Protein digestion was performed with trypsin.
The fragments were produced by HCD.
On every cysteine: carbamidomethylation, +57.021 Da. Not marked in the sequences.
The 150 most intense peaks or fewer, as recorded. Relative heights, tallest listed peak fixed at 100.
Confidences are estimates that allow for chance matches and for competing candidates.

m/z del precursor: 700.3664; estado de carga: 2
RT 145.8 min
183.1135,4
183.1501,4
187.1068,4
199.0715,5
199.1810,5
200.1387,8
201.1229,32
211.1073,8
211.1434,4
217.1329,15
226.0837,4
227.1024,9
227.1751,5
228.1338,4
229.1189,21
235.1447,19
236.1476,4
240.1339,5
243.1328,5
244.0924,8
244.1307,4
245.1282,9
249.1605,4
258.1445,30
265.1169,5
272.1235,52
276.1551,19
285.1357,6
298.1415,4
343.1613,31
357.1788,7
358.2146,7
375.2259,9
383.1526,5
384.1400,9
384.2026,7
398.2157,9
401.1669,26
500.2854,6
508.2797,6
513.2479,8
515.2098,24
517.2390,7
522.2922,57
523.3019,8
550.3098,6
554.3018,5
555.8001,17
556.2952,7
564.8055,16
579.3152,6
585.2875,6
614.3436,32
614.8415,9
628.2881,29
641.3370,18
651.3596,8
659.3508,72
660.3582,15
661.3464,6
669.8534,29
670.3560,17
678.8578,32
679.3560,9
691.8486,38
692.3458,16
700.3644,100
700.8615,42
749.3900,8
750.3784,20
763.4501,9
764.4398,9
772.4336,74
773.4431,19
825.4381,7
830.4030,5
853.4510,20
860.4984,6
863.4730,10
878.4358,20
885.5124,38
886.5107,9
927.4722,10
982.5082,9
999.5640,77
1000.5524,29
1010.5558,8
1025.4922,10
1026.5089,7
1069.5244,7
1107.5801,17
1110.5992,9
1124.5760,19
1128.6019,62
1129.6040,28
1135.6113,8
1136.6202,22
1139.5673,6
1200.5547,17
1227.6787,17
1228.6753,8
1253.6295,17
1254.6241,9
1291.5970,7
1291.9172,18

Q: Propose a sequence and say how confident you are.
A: (carb)-EVENLLHFVEK
Conf.: near certain
Other possibilities: n/a

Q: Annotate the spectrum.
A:
276.1551 → y2
375.2259 → y3
522.2922 → y4
659.3508 → y5
772.4336 → y6
885.5124 → y7
999.5640 → y8
500.2854 → y8^2
1128.6019 → y9
564.8055 → y9^2
1227.6787 → y10
614.3436 → y10^2
272.1235 → b2
401.1669 → b3
515.2098 → b4
628.2881 → b5
878.4358 → b7
1025.4922 → b8
1124.5760 → b9
1253.6295 → b10
258.1445 → y2-H2O
641.3370 → y5-H2O
1110.5992 → y9-H2O
555.8001 → y9-H2O^2
383.1526 → b3-H2O
244.1307 → a2
691.8486 → parent-NH3^2
700.3644 → parent^2
199.1810 → int(LL-CO)
200.1387 → int(NL-CO)
201.1229 → int(VE-CO)
211.1073 → int(VE-H2O)
226.0837 → int(EN-H2O)
227.1751 → int(LL)
228.1338 → int(NL)
229.1189 → int(VE)
244.0924 → int(EN)
285.1357 → int(HF)
343.1613 → int(VEN)
357.1788 → int(ENL)
384.2026 → int(HFV)
398.2157 → int(LHF)
513.2479 → int(HFVE)
614.8415 → y10^2 13C
660.3582 → y5 13C
692.3458 → parent-NH3^2 13C
700.8615 → parent^2 13C
773.4431 → y6 13C
886.5107 → y7 13C
1129.6040 → y9 13C
1228.6753 → y10 13C
1254.6241 → b10 13C

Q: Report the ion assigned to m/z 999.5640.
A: You are looking at y8 at m/z 999.5640, which corresponds to the last 8 residues (NLLHFVEK), charge 1+.